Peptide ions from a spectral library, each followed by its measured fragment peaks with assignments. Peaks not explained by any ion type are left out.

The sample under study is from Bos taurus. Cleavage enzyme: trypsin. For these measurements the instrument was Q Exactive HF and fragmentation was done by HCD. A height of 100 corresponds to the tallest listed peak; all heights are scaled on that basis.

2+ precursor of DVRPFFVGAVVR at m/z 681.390
120.081 (20) (imm(F))
143.118 (4) (AV-CO internal)
171.113 (5) (AV internal)
175.119 (33) (y1)
187.108 (9) (a2)
215.105 (4) (b2)
256.179 (5) (y2-H2O)
257.162 (4) (y2-NH3)
354.175 (4) (b3-NH3)
371.203 (14) (b3)
496.291 (6) (y9²⁺)
565.828 (5) (y10-NH3²⁺)
574.346 (4) (y10²⁺)
623.874 (100) (y11²⁺)
672.388 (4) (precursor-H2O²⁺)
672.879 (9) (precursor-NH3²⁺)
747.459 (4) (y7)
974.540 (10) (y9-NH3)
989.533 (6) (b9)
991.570 (38) (y9)
1088.600 (6) (b10)
Confidence: 99%

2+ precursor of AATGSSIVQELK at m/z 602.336
115.087 (55) (a2)
129.103 (65) (y1-H2O)
143.082 (53) (b2)
147.113 (47) (y1)
226.121 (22) (b3-H2O)
244.132 (24) (b3)
260.198 (34) (y2)
283.140 (19) (b4-H2O)
389.239 (19) (y3)
500.275 (21) (y4-NH3)
517.298 (41) (y4)
522.295 (18) (y10-H2O²⁺)
557.805 (21) (y11-H2O²⁺)
616.366 (89) (y5)
687.375 (29) (b8)
729.451 (37) (y6)
816.483 (67) (y7)
903.515 (62) (y8)
960.534 (100) (y9)
1061.585 (50) (y10)
Confidence: 99%

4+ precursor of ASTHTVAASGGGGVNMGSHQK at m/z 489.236
110.072 (47) (imm(H))
129.103 (100) (y1-H2O)
130.087 (33) (y1-NH3)
147.113 (75) (y1)
229.095 (19) (GGGG internal)
257.163 (20) (y2-H2O)
258.144 (41) (y2-NH3)
275.173 (20) (y2)
498.227 (23) (b5)
536.252 (24) (y11²⁺)
556.284 (68) (y5)
579.291 (29) (b6-H2O)
597.297 (43) (b6)
608.282 (18) (y13²⁺)
650.320 (19) (b7-H2O)
668.335 (53) (b7)
687.323 (43) (y6)
784.349 (21) (y7-NH3)
801.368 (59) (y7)
Confidence: 99%

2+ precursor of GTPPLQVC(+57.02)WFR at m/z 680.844
120.081 (12) (imm(F))
158.092 (7) (y1-NH3)
159.091 (9) (imm(W))
175.119 (45) (y1)
183.150 (12) (PL-CO internal)
195.112 (6) (PP internal)
211.145 (10) (PL internal)
308.198 (5) (PPL internal)
553.282 (22) (y8²⁺)
601.810 (100) (y9²⁺)
668.298 (8) (y4)
767.366 (14) (y5)
895.429 (26) (y6)
1008.512 (18) (y7)
1105.556 (46) (y8)
1202.614 (9) (y9)
Confidence: 99%

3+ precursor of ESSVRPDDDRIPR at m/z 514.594
112.087 (5) (imm(R-NH3))
158.092 (5) (y1-NH3)
175.119 (27) (y1)
189.088 (8) (a2)
255.148 (5) (y2-NH3)
271.183 (29) (y4²⁺)
272.136 (8) (DR internal)
272.174 (12) (y2)
328.696 (100) (y5²⁺)
386.210 (13) (y6²⁺)
471.579 (6) (y12³⁺)
492.246 (14) (y8²⁺)
508.591 (17) (precursor-H2O³⁺)
541.269 (5) (b5-H2O)
561.786 (8) (y9-NH3²⁺)
611.319 (5) (y10-NH3²⁺)
654.838 (9) (y11-NH3²⁺)
698.360 (7) (y12-NH3²⁺)
754.380 (6) (y6-NH3)
771.365 (12) (b7)
868.381 (7) (b8-H2O)
886.390 (44) (b8)
Confidence: 99%